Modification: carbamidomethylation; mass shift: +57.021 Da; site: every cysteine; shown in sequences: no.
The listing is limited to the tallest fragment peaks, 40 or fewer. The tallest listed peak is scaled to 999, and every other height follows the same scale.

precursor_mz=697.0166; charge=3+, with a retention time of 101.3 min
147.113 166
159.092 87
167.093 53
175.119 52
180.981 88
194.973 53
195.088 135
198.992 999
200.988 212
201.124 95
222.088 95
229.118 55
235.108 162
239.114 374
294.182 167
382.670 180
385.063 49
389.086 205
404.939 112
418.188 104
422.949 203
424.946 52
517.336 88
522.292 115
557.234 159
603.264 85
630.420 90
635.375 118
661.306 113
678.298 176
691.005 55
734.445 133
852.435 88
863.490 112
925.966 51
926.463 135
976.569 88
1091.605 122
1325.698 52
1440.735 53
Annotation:
ion	m/z
y1	147.11
int. DL-CO	201.12
int. DL	229.12
int. AY	235.11
b2	239.11
y2	294.18
b7++	382.67
b8++	418.19
y4	522.29
b10++	557.23
y5	635.38
b12++	678.30
precursor-H2O+++	691.01
y6	734.45
y7	863.49
y16++	925.97
y8	976.57
y9	1091.61
y11	1325.70
y12	1440.74
Best hit: THATTHN[Deamidated]AYDLEVIDIFK
ID confidence: confident, 99%
Monoisotopic mass: 2088.0164 Da; Bonds covered: 12 of 17; Protein match: Poly [ADP-ribose] polymerase 1 (PARP1, P09874); Taxon: Homo sapiens; Stretches of unproven order: T1-H2, A3-H6, D15-I16

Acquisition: Sample organism: Homo sapiens. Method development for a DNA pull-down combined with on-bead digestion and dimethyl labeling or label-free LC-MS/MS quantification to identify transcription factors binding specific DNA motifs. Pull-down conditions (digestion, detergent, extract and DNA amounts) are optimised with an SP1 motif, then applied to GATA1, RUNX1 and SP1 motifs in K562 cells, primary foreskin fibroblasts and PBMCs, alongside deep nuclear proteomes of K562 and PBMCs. Sample details: method: label-free. Fragmentation mode: HCD.